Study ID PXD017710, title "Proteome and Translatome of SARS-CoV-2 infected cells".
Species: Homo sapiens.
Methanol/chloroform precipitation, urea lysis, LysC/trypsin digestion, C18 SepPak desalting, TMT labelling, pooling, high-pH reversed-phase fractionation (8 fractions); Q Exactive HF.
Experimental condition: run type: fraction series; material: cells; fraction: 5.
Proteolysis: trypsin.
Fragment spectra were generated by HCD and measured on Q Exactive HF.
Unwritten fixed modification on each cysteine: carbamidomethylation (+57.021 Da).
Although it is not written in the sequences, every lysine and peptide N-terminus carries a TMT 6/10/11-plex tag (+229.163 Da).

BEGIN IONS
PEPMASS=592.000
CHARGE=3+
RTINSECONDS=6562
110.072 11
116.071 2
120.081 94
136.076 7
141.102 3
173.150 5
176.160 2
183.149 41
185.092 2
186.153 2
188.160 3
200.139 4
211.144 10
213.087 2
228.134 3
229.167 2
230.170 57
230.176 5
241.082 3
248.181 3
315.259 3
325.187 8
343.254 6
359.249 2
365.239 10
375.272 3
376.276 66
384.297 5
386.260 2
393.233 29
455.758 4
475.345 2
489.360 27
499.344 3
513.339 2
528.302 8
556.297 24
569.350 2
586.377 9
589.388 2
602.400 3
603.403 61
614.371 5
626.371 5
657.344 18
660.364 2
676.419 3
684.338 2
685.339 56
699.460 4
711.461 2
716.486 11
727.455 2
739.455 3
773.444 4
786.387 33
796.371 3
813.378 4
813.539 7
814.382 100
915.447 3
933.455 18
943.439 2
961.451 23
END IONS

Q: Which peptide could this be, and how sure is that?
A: YYEEFPINLK
Certainty: 0.99

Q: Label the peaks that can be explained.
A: 814.38 = b4 | 120.08 = immonium F | 376.28 = y1 | 603.40 = y3 | 230.17 = cleaved tag | 685.34 = b3 | 183.15 = int PI-CO | 786.39 = a4 | 393.23 = b1 | 489.36 = y2 | 556.30 = b2 | 961.45 = b5 | 933.46 = a5 | 657.34 = a3 | 716.49 = y4 | 365.24 = a1 | 211.14 = int PI | 586.38 = y3-NH3 | 528.30 = a2 | 325.19 = int PIN | 813.54 = y5 | 136.08 = immonium Y | 200.14 = int IN-CO | 699.46 = y4-NH3 | 228.13 = int IN | 796.37 = b4-H2O | 359.25 = y1-NH3 | 943.44 = b5-H2O

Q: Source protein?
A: N-acetylgalactosamine-6-sulfatase (GALNS, P34059), residues 190 to 199.